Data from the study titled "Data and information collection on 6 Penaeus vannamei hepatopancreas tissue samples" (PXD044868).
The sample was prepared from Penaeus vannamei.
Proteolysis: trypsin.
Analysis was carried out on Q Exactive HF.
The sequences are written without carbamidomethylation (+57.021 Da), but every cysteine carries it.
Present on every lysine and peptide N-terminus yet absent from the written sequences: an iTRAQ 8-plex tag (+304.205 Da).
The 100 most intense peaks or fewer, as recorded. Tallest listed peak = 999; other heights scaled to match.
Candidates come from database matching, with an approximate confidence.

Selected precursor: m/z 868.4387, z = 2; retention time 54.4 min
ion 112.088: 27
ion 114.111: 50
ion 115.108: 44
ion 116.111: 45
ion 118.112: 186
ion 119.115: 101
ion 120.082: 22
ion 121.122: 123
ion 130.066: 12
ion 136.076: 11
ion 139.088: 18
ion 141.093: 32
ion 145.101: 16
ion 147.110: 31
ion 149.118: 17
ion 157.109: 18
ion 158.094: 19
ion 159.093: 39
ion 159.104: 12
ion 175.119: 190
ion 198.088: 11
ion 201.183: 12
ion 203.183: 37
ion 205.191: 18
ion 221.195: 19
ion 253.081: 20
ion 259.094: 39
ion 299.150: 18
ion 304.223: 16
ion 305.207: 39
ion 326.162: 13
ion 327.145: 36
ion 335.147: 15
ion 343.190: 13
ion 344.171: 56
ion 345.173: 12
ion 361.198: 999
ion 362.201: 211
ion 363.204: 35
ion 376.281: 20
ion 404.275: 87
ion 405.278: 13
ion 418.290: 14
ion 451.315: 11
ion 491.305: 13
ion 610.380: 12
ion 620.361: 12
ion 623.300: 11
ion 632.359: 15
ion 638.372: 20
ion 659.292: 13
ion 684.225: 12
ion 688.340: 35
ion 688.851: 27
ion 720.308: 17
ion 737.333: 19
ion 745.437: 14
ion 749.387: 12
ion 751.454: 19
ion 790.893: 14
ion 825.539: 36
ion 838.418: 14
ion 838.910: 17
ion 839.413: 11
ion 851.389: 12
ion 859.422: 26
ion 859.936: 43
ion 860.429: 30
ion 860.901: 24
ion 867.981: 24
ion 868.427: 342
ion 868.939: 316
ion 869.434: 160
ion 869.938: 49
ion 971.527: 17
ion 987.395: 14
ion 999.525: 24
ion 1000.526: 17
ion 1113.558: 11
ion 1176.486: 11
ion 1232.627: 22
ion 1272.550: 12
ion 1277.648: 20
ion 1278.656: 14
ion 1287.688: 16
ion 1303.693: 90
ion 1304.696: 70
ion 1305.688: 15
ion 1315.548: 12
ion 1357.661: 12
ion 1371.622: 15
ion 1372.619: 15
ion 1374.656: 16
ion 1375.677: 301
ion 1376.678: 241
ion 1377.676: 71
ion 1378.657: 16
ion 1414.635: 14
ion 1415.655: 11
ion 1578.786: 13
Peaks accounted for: reporter (114.111); reporter (115.108); reporter (116.111); reporter (118.112); reporter (119.115); reporter (121.122); y1-NH3 (158.094); imm(W) (159.093); y1 (175.119); intact tag (305.207); y2-NH3 (344.171); y2-NH3 isotope (345.173); y2 (361.198); y2 isotope (362.201); y2 2nd isotope (363.204); a1 (376.281); b1 (404.275); b1 isotope (405.278); b2 (491.305); a3 (610.380); b3-H2O (620.361); y4 (623.300); b3 (638.372); y5-NH3 (720.308); y5 (737.333); b4 (751.454); parent-H2O^2 (859.422); parent-NH3^2 (859.936); parent^2 (868.427); b6 (999.525); b6 isotope (1000.526); b7 (1113.558); y10-NH3 (1315.548); b9-H2O (1357.661); b9 (1375.677); b9 isotope (1376.678); b9 2nd isotope (1377.676)
Best hit: VSFLPENFDWR, carrying a sodium ion in place of a proton (+21.982 Da) at an undetermined site 90%
Taxon: Penaeus vannamei; Measured neutral mass: 1734.863 Da